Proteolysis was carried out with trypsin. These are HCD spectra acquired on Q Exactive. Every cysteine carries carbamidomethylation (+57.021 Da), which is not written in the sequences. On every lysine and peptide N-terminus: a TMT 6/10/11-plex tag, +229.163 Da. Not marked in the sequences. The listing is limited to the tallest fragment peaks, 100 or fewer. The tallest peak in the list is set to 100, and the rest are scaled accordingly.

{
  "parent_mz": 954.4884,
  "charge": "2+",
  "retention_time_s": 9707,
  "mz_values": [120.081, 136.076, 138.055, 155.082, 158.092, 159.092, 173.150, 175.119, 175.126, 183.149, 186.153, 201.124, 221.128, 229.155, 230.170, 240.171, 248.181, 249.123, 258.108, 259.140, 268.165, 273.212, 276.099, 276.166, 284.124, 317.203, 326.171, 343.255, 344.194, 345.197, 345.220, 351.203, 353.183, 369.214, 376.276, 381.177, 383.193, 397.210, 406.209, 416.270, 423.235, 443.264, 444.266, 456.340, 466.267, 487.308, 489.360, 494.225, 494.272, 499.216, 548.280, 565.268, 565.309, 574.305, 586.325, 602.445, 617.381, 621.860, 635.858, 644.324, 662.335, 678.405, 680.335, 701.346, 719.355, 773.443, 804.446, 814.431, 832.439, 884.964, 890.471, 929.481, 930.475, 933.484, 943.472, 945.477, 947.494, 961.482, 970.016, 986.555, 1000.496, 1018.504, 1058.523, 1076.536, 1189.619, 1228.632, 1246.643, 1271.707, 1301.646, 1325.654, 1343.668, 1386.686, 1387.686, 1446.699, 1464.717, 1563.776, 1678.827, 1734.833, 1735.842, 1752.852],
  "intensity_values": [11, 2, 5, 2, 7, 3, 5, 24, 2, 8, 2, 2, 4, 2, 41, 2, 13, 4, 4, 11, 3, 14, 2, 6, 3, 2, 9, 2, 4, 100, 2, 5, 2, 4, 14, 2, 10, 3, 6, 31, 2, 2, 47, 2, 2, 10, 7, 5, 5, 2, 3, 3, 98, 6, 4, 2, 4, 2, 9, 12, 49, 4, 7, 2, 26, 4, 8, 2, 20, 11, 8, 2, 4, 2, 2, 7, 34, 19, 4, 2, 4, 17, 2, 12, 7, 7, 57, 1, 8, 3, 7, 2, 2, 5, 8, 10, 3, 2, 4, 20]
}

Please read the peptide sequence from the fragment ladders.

For the precursor at m/z 954.4884 in charge state 2+, the neutral mass is 1906.962 Da.

y series (read from the C-terminus; start 19.018, water plus a proton):
y1 175.119: +156.101 = R
y2 276.166: +101.047 = T
y3 423.235: +147.069 = F
y4 494.272: +71.037 = A
y5 565.309: +71.037 = A
y6 680.335: +115.026 = D
y8 890.471: +210.136 = a gap consistent with L/I + P
y9 947.494: +57.023 = G
y10 1076.536: +129.042 = E
y11 1189.619: +113.083 = L/I
y12 1246.643: +57.024 = G
y 1464.717: +218.074 = a gap consistent with A + M(+15.99), or M + S
y 1563.776: +99.059 = V
From the final y ion to the whole peptide (MH+): 344.19 = D with the terminal +229.16

The b series goes from the N-terminus, and its starting value is a proton (1.007):
b1 345.197: +344.190 = D with the terminal +229.16
b2 444.266: +99.069 = V
b 662.335: +218.069 = a gap consistent with A + M(+15.99), or M + S
b 719.355: +57.020 = G
b 832.439: +113.084 = L/I
b 961.482: +129.043 = E
b 1018.504: +57.022 = G
b 1228.632: +210.128 = a gap consistent with L/I + P
b 1343.668: +115.036 = D

Together the steps give DV[218.069 Da]GLEG[210.128 Da]DAAFTR, with each open stretch written as its mass. Each L may be isoleucine.

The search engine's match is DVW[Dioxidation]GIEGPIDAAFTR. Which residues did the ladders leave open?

218.069: W[Dioxidation], 218.069 by calculation
210.128: PI, 210.137 by calculation
The peptide's calculated mass is 1906.963 Da.

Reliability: probable
Peak labels: 120.081 -> imm(F) | 155.082 -> internal-GP | 158.092 -> y1-17 | 159.092 -> imm(W) | 175.119 -> y1 | 221.128 -> internal-FT-28 | 230.170 -> intact tag | 249.123 -> internal-FT | 258.108 -> internal-DAA | 259.140 -> y2-17 | 268.165 -> internal-GPI | 276.099 -> internal-W[Dioxidation]G | 276.166 -> y2 | 284.124 -> internal-EGP | 317.203 -> a1 | 326.171 -> internal-PID | 345.197 -> b1 | 383.193 -> internal-GPID | 397.210 -> y7(2+) | 406.209 -> y3-17 | 416.270 -> a2 | 423.235 -> y3 | 444.266 -> b2 | 494.272 -> y4 | 548.280 -> y5-17 | 565.309 -> y5 | 644.324 -> b3-18 | 662.335 -> b3 | 680.335 -> y6 | 701.346 -> b4-18 | 719.355 -> b4 | 804.446 -> a5 | 814.431 -> b5-18 | 832.439 -> b5 | 890.471 -> y8 | 929.481 -> y9-18 | 930.475 -> y9-17 | 933.484 -> a6 | 943.472 -> b6-18 | 945.477 -> parent-18(2+) | 947.494 -> y9 | 961.482 -> b6 | 1000.496 -> b7-18 | 1018.504 -> b7 | 1058.523 -> y10-18 | 1076.536 -> y10 | 1189.619 -> y11 | 1228.632 -> b9 | 1246.643 -> y12 | 1325.654 -> b10-18 | 1343.668 -> b10 | 1446.699 -> y13-18 | 1464.717 -> y13 | 1563.776 -> y14